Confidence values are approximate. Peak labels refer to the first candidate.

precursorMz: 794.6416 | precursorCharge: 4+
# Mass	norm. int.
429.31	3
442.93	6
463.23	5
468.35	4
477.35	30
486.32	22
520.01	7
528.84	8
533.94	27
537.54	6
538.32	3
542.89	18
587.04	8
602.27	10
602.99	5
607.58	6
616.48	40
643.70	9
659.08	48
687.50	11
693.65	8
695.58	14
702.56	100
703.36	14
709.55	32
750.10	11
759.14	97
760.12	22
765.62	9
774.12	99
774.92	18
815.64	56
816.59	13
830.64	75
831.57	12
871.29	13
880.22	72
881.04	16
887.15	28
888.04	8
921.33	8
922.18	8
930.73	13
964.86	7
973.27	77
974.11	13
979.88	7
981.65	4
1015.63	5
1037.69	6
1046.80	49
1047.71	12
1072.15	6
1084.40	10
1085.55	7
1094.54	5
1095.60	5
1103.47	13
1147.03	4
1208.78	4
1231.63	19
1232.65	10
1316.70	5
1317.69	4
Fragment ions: y12 at 1316.70; y12 2+ at 659.08; y13 2+ +S at 702.56; y14 2+ +L at 759.14; y15 2+ +L at 815.64; y16 2+ +E at 880.22; y16 3+ at 587.04; y17 2+ +W at 973.27; y18 2+ +F at 1046.80; y19 2+ +L at 1103.47; b6 at 520.01; b9 2+ +LNH at 442.93; b10 2+ +S at 486.32; b11 +L at 1084.40; b11 2+ at 542.89; b12 +F at 1231.63; b12 2+ at 616.48; b13 2+ +W at 709.55; b14 2+ +E at 774.12; b15 2+ +L at 830.64; b16 2+ +L at 887.15; b17 2+ +S at 930.73; b22 2+ at 1208.78; y14-H2O 2+ at 750.10; y18-H2O 2+ at 1037.69; b11 M+1 at 1085.55; b12 M+1 at 1232.65; y12 M+1 at 1317.69
Match: N[-17.0265]NGGGHLNHSLFWELLSPNSEEKGTVVEK
Assignment confidence: very low, 15%
Alternative assignments: NN[-17.0265]GGGHLNHSLFWELLSPNSEEKGTVVEK (very low, 15%); NNGGGHLN[-17.0265]HSLFWELLSPNSEEKGTVVEK (very low, 10%)
The peaks do not settle the modification site.
Observed mass: 3174.537 Da

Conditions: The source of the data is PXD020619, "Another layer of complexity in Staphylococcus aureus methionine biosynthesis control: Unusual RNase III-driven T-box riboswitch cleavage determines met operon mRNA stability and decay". The specimen is from Staphylococcus aureus subsp. aureus str. Newman. Sample details: strain: Newman; material: cells; medium: chemically defined medium without methionine; treatment: methionine addition after methionine deprivation; dose: 10 mM methionine. Digested with trypsin. Low-resolution MS/MS; allow 0.5 m/z on fragment masses.